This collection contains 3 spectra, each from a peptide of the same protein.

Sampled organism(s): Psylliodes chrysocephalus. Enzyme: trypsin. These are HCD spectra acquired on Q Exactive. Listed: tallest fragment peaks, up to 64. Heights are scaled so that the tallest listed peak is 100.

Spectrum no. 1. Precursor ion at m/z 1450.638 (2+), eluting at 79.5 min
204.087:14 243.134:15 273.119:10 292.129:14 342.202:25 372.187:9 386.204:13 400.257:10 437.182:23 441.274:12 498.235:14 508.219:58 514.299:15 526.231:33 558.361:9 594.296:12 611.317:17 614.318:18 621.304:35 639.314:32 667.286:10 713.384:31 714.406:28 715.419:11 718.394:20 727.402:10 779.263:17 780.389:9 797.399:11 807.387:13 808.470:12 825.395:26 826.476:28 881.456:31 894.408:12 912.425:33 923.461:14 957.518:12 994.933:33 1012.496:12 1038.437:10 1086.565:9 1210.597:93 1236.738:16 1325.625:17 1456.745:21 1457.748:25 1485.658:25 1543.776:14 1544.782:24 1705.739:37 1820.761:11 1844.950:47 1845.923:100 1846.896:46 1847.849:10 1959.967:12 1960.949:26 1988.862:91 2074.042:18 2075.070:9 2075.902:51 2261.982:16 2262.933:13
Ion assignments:
* 292.129 = int(YGA)
* 437.182 = b4-18
* 498.235 = a5
* 508.219 = b5-18
* 526.231 = b5
* 558.361 = y5
* 611.317 = a6
* 621.304 = b6-18
* 639.314 = b6
* 718.394 = y6
* 797.399 = a7
* 807.387 = b7-18
* 825.395 = b7
* 881.456 = y7
* 894.408 = b8-18
* 912.425 = b8
* 994.933 = y17^2
* 1012.496 = y8
* 1210.597 = y10
* 1325.625 = y11
* 1485.658 = y12
* 1705.739 = y14
* 1820.761 = y15
* 1988.862 = y17
* 2075.902 = y18
* 2261.982 = y19
Assignment: SFYGALWSPADGYC(cam)DPTMYC(cam)NALIK (prob. 0.99)

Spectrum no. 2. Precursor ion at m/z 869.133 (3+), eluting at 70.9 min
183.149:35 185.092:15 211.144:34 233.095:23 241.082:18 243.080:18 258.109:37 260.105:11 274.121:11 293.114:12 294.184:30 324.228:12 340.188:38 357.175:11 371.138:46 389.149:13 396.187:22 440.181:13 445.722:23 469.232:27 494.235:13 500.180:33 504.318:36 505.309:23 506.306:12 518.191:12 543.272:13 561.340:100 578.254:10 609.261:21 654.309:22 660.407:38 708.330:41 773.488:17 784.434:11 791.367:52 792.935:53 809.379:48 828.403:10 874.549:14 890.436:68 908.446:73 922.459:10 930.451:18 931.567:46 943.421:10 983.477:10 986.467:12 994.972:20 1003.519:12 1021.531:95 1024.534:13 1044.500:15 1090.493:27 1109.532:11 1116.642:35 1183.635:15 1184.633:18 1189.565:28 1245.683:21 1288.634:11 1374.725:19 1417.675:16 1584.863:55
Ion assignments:
* 183.149 = int(IP-28)
* 211.144 = int(IP)
* 294.184 = y2
* 324.228 = int(IPL)
* 340.188 = int(PLE)
* 396.187 = b8-18^2
* 445.722 = b9-18^2
* 469.232 = int(PLEE)
* 494.235 = b5
* 504.318 = y4
* 561.340 = y5
* 609.261 = b6
* 654.309 = int(PLEEGQ)
* 660.407 = y6
* 708.330 = b7
* 773.488 = y7
* 791.367 = b8-18
* 792.935 = y15^2
* 809.379 = b8
* 890.436 = b9-18
* 908.446 = b9
* 931.567 = y9
* 1003.519 = b10-18
* 1021.531 = b10
* 1116.642 = y11
* 1245.683 = y12
* 1374.725 = y13
* 1584.863 = y15
Assignment: GHVEADVTVIPLEEGQGTLVGPIFK (prob. 0.99)

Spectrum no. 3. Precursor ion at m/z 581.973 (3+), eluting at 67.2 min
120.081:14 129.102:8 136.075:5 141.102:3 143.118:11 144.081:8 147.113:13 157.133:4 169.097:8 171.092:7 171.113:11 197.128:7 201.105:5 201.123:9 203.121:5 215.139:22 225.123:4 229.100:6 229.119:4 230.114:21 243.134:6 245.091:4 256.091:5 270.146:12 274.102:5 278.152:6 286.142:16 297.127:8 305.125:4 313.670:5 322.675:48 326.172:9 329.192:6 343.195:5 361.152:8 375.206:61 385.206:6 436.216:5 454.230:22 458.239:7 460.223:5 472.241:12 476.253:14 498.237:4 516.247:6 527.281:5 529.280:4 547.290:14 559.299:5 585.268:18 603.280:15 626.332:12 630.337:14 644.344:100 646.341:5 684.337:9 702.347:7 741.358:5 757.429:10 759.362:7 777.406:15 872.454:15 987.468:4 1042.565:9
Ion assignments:
* 129.102 = y1-18
* 141.102 = int(PA-28)
* 143.118 = int(GL-28)
* 147.113 = y1
* 169.097 = int(PA)
* 171.113 = int(GL)
* 201.105 = int(PM-28)
* 201.123 = int(LD-28)
* 215.139 = a2
* 225.123 = b2-18
* 229.100 = int(PM)
* 229.119 = int(LD)
* 230.114 = y4-17^2
* 243.134 = b2
* 270.146 = int(PAT)
* 278.152 = y2
* 286.142 = int(GLD)
* 313.670 = y6-18^2
* 322.675 = y6^2
* 326.172 = b3-18
* 343.195 = int(ITQ)
* 361.152 = int(TQM)
* 375.206 = y3
* 385.206 = int(VGLD)
* 454.230 = b4-18
* 458.239 = y4-18
* 460.223 = int(TQMV)
* 472.241 = b4
* 476.253 = y4
* 498.237 = int(PATPM)
* 529.280 = y5-18
* 547.290 = y5
* 585.268 = b5-18
* 603.280 = b5
* 626.332 = y6-18
* 644.344 = y6
* 684.337 = b6-18
* 702.347 = b6
* 741.358 = b7-18
* 757.429 = y7
* 759.362 = b7
* 872.454 = b8
* 1042.565 = y10
Assignment: EITQMVGLDLPATPMK (prob. 0.99)

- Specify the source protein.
  Sarcosine dehydrogenase (PSYICH_LOCUS4877, A0A9P0GBV2).

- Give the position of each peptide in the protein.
  SFYGALWSPADGYCDPTMYCNALIK (166-190), EITQMVGLDLPATPMK (245-260), GHVEADVTVIPLEEGQGTLVGPIFK (582-606).

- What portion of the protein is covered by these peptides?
  Of 894 residues, they cover 66 (7%).